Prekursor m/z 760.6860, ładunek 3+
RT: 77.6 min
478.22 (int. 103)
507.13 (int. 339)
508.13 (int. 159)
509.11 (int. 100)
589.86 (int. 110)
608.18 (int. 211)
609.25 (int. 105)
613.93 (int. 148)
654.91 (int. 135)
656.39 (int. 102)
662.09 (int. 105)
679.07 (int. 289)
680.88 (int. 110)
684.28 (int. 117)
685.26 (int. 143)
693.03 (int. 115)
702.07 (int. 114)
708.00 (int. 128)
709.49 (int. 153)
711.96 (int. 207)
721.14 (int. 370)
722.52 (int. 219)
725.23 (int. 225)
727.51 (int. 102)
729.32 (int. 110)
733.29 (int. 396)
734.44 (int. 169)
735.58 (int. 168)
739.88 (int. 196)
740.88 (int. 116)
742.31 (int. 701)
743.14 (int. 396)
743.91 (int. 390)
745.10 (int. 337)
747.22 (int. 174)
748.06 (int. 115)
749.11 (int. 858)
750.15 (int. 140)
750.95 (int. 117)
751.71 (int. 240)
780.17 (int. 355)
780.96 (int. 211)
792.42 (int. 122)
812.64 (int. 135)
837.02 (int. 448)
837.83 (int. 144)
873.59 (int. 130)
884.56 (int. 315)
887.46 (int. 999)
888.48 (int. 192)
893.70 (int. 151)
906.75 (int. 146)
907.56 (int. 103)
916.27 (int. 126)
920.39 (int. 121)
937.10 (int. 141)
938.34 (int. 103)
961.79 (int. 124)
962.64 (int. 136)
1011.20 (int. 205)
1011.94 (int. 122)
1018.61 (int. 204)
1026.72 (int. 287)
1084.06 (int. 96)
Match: GFGFVTYTSAEEAGAAITGMDGK (0.65); else GFGFVTFTSSEEAGAAITGMDGK (0.20)
Different peptides fit this precursor.
Observed mass: 2279.036 Da
Marked peaks (top candidate):
507.13 → y5
608.18 → y6
721.14 → y7
792.42 → y8
920.39 → y10
680.88 → b13++
709.49 → b14++
780.17 → b16++
837.02 → b17++

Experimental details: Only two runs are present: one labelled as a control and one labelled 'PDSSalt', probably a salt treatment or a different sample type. Proteolysis was carried out with trypsin. Fragmentation by CID. Fragments were measured at unit resolution, so match them within 0.5 m/z.